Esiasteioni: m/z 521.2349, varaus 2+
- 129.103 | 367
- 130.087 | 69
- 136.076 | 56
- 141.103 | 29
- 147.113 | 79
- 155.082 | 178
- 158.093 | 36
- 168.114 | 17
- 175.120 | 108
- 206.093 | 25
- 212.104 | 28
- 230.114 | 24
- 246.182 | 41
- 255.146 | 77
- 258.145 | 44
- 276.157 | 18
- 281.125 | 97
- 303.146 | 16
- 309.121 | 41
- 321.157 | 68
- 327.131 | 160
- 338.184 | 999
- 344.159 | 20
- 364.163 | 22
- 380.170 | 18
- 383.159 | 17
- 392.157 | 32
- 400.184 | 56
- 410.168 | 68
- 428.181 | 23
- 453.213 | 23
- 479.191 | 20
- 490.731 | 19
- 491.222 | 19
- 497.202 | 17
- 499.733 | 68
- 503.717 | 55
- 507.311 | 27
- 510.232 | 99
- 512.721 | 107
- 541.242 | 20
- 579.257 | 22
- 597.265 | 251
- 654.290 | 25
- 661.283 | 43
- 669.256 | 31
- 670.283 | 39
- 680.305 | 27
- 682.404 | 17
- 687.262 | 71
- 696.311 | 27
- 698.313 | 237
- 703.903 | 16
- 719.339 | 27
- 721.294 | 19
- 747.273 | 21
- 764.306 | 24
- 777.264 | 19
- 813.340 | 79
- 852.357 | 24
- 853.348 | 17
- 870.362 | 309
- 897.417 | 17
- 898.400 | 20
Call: [Carbamyl]-KGDTSGDYR
Match confidence: confident, 99%
Monoisotopic mass: 1040.4523 Da
Precursor mass error: +2.8 ppm
Cleavages seen: 8 of 8
Protein: Annexin A4 (ANXA4, P09525)
Organism: Homo sapiens
Observed mass: 1040.455 Da
Order not fixed by the main ion series: none
Peak annotations: imm. Y = 136.076, y1-NH3 = 158.093, y1 = 175.120, b2-NH3 = 212.104, y2-NH3 = 321.157, b3-NH3 = 327.131, y2 = 338.184, b3 = 344.159, b4-NH3 = 428.181, y3 = 453.213, y4 = 510.232, p-NH3^2 = 512.721, y5-H2O = 579.257, y5 = 597.265, y6-H2O = 680.305, b7-NH3 = 687.262, y6 = 698.313, y7 = 813.340, y8-H2O = 852.357, y8 = 870.362

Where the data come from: The origin of the sample is Homo sapiens. Experimental condition: clinical group: histologically normal; time: adult; material: monocytes; extract: basic reversed-phase peptide fractionation; method: basic reversed-phase fractionation, LTQ Orbitrap Elite; fraction: 20. Fragmentation by HCD.